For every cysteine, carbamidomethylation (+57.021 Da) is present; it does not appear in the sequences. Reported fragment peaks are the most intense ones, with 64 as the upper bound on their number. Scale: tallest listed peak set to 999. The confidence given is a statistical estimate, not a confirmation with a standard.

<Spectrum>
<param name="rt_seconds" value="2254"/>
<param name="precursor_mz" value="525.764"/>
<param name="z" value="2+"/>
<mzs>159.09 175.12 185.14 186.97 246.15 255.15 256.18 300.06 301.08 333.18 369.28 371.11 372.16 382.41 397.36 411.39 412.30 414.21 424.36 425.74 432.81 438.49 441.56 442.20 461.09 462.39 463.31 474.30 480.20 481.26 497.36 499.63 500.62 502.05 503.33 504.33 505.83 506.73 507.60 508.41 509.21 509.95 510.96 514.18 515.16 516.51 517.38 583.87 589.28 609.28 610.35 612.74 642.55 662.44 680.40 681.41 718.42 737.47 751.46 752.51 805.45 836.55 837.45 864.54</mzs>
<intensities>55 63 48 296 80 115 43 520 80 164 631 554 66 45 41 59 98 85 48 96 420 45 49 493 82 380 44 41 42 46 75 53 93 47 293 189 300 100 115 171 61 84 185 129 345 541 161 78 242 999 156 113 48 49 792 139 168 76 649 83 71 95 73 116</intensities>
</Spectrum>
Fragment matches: 175.12 = y1 +R; 246.15 = y2 +A; 333.18 = y3 +S; 462.39 = y4 +E; 609.28 = y5 +F; 680.40 = y6 +A; 751.46 = y7 +A; 864.54 = y8 +L; 432.81 = y8 2+; 186.97 = b2 +DA; 300.06 = b3 +L; 371.11 = b4 +A; 442.20 = b5 +A; 589.28 = b6 +F; 718.42 = b7 +E; 805.45 = b8 +S; 662.44 = y6-H2O; 159.09 = a2; 516.51 = precursor-H2O 2+; 372.16 = b4 M+1; 463.31 = y4 M+1; 610.35 = y5 M+1; 681.41 = y6 M+1; 752.51 = y7 M+1
Proposed sequence: DALAAFESAR (very strong)
Elemental formula: C45H71N13O16; Monoisotopic mass: 1049.5142 Da; Backbone bonds with an ion: 8 of 9; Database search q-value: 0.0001; From protein: Uncharacterized protein (Tb03.27C5.550, Q57ZK7); Neutral mass: 1049.513 Da; Residues the ladder does not order: D1-A2

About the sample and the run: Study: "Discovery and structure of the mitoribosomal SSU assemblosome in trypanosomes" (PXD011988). This sample is of Trypanosoma brucei brucei TREU927 origin. Recorded for this sample: strain: TREU927; material: affinity-purified mitoribosomal small subunit assembly intermediate. Proteolysis was carried out with trypsin. Instrument: LTQ Orbitrap Elite. Fragment masses are of low resolution, good to about 0.5 m/z.